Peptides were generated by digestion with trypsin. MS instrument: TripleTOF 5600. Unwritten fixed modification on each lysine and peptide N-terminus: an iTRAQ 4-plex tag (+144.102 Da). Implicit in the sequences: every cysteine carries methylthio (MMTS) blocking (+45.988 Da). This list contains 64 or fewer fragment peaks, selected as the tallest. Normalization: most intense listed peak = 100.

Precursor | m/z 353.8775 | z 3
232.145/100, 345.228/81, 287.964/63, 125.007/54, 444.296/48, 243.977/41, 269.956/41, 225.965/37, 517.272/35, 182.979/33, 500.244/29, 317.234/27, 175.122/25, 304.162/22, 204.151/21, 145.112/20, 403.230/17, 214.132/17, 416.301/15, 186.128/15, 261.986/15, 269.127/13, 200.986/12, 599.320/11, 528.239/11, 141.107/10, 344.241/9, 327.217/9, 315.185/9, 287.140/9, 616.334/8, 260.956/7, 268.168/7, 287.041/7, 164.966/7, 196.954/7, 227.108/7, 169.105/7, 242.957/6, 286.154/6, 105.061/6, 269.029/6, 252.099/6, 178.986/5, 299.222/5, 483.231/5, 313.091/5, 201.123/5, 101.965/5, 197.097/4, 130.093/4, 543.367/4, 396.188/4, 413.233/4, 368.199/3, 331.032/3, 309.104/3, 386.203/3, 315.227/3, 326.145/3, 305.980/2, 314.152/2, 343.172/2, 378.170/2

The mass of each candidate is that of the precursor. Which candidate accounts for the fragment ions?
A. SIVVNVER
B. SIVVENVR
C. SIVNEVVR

Chosen: A (SIVVNVER). Count of matched b and y ions: 9 for A, 7 for B and 5 for C.

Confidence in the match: very high
Peak identities: y1 = 175.122, y2 = 304.162, y3 = 403.230, y4 = 517.272, y5 = 616.334, b1 = 232.145, b2 = 345.228, b3 = 444.296, b4 = 543.367, y2-H2O = 286.154, y2-NH3 = 287.140, y3-NH3 = 386.203, y4-NH3 = 500.244, y5-NH3 = 599.320, b2-H2O = 327.217, a2 = 317.234, a3 = 416.301